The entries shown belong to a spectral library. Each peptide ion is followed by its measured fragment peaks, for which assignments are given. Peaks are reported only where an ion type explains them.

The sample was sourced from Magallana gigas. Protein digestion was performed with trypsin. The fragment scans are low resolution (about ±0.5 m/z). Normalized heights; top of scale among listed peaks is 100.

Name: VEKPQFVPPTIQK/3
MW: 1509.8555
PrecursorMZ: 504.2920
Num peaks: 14
229.2 5 b2
342.4 43 y6++
392.1 10 y7++
414.9 51 b7++
489.4 8 y4
586.4 10 y5
642.0 20 y11++
683.4 100 y6
684.4 23 y6 M+1
706.5 28 y12++
729.4 10 b6
730.5 3 b6 M+1
828.5 13 b7
829.5 6 b7 M+1
Posterior probability: 99%

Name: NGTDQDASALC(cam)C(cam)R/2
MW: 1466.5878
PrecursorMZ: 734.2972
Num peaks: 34
335.2 13 y2
388.3 7 b4
495.2 62 y3
496.2 13 y3 M+1
499.2 7 b5-NH3
516.3 6 b5
608.3 42 y4
609.3 10 y4 M+1
613.2 7 b6-H2O
631.3 18 b6
632.4 6 b6 M+1
679.3 39 y5
680.3 10 y5 M+1
702.4 11 b7
725.1 100 parent-H2O++
766.4 50 y6
767.3 17 y6 M+1
771.4 8 b8-H2O
789.4 6 b8
837.4 30 y7
838.4 13 y7 M+1
842.4 9 b9-H2O
843.3 10 b9-NH3
860.3 9 b9
952.3 32 y8
953.4 11 y8 M+1
955.4 8 b10-H2O
956.4 11 b10-NH3
973.4 17 b10
1080.4 12 y9
1081.4 6 y9 M+1
1133.4 5 b11
1195.5 18 y10
1196.5 9 y10 M+1
Posterior probability: 90%